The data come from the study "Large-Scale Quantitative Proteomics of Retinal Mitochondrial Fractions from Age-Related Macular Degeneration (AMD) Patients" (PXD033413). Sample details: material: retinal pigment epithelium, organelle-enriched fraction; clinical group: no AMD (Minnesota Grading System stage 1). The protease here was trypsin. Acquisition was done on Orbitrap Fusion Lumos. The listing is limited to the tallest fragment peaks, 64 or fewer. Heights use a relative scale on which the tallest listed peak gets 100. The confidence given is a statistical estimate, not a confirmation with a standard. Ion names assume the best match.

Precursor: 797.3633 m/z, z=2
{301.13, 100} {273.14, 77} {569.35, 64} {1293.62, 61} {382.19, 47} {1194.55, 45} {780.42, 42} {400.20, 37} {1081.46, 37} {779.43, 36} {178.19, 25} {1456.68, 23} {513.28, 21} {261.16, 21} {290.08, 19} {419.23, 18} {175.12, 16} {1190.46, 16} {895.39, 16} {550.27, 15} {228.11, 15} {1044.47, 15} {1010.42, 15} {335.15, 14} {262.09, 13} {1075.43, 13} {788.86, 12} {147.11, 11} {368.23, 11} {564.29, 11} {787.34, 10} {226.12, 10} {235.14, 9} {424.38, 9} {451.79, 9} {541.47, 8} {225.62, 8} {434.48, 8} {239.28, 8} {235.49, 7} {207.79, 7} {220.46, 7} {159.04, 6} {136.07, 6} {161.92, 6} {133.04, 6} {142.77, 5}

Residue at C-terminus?
Lysine, i.e. K.

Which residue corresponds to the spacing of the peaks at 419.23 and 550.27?
The two peaks differ by 131.04; this matches methionine (M), residue mass 131.04.

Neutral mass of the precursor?
1592.712 Da. Working: subtract the proton mass 1.00728 from the m/z, then multiply by 2.

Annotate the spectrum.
{"y1 +K": 147.11, "y2 +N": 261.16, "y4 +SA": 419.23, "y5 +M": 550.27, "y8 +TDE": 895.39, "y9 +D": 1010.42, "y10 +A": 1081.46, "y11 +I": 1194.55, "y12 +V": 1293.62, "y13 +Y": 1456.68, "b2 +HY": 301.13, "b3 +V": 400.20, "b4 +I": 513.28, "b9": 1044.47, "b3-18": 382.19, "a2": 273.14, "prec-17^2+": 788.86, "immonium Y": 136.07}

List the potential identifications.
HYVIADTDEMSANK
Probability: 99%

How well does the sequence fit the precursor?
-1.3 ppm, based on a calculated m/z of 797.3643.

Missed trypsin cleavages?
Zero missed sites.

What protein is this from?
UDP-N-acetylglucosamine transferase subunit ALG14 (ALG14, Q96F25), residues 67 to 80.